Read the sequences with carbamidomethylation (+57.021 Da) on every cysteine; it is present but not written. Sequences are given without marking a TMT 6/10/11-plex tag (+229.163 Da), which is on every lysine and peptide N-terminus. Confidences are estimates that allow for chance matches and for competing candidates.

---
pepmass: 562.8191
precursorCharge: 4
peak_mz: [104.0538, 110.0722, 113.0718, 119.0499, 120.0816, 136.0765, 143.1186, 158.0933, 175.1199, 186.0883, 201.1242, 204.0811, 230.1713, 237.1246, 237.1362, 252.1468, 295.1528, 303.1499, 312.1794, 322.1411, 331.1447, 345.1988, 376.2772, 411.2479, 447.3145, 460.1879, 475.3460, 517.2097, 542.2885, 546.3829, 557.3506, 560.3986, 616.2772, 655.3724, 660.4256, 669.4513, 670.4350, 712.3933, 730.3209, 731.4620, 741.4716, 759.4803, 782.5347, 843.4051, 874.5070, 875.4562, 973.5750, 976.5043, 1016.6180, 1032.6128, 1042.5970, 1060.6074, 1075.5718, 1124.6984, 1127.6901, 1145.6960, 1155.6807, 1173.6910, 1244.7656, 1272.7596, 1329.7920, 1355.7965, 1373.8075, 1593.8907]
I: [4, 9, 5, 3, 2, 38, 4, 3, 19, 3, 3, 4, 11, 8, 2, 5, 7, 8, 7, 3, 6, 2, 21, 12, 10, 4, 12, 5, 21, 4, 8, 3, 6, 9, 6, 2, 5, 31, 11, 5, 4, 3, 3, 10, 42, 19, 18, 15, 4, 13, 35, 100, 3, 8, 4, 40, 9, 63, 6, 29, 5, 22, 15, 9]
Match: DGKDVSIVTYGLMVHR (firm)
Modifications: only the fixed ones | Intensity explained: 77% | Bond coverage: 14 of 15 | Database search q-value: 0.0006 | Species: Cupriavidus necator | Observed mass: 2247.247 Da | Order not shown by the fragments: G2-K3
Peak annotations: imm. M 104.0538 | imm. H 110.0722 | imm. Y 136.0765 | y1-NH3+ 158.0933 | y1+ 175.1199 | internal SI 201.1242 | cleaved tag 230.1713 | internal VH 237.1362 | y2-NH3+ 295.1528 | y2+ 312.1794 | internal TYG 322.1411 | b1+ 345.1988 | y3+ 411.2479 | y4+ 542.2885 | y5+ 655.3724 | y6+ 712.3933 | b3-H2O+ 741.4716 | b3+ 759.4803 | b4+ 874.5070 | y7+ 875.4562 | b5+ 973.5750 | y8+ 976.5043 | a6+ 1032.6128 | b6-H2O+ 1042.5970 | b6+ 1060.6074 | y9+ 1075.5718 | a7+ 1145.6960 | b7-H2O+ 1155.6807 | b7+ 1173.6910 | a8+ 1244.7656 | b8+ 1272.7596 | b9-H2O+ 1355.7965 | b9+ 1373.8075 | b11+ 1593.8907

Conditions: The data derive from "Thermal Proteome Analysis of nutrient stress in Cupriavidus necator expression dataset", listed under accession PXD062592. The sample was obtained from Cupriavidus necator H16. Digestion: trypsin. Instrument of acquisition: Q Exactive. Peaks come from MaxQuant's processed lists, in which most multiply charged fragments are given as 1+.